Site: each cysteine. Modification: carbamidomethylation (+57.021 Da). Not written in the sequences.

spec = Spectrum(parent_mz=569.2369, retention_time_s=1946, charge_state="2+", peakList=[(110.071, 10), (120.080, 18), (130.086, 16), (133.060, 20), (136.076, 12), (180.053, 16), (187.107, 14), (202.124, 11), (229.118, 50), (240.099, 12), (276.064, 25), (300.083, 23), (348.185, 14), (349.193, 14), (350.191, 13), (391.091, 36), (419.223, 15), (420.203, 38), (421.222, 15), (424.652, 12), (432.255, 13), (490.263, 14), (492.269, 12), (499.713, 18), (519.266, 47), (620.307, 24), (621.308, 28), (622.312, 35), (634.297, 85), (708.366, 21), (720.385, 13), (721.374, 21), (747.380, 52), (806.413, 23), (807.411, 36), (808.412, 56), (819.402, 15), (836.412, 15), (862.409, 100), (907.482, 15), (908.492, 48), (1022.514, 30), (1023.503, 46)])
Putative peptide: DCDLDVACR[Methyl] (good)
Monoisotopic mass: 1136.4590 Da | Mass error: +0.2 ppm | Neutral mass: 1136.459 Da | Order not shown by the fragments: D1-C2, A7-R9
Fragment matches: 862.409 [y7] | 634.297 [y5] | 747.380 [y6] | 519.266 [y4] | 420.203 [y3] | 391.091 [b3] | 276.064 [b2]

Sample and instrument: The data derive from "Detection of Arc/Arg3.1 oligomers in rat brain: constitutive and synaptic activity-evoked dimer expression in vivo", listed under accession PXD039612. The material is from Rattus norvegicus. Protease: trypsin. Mass spectrometer Orbitrap Exploris 480, fragmentation HCD.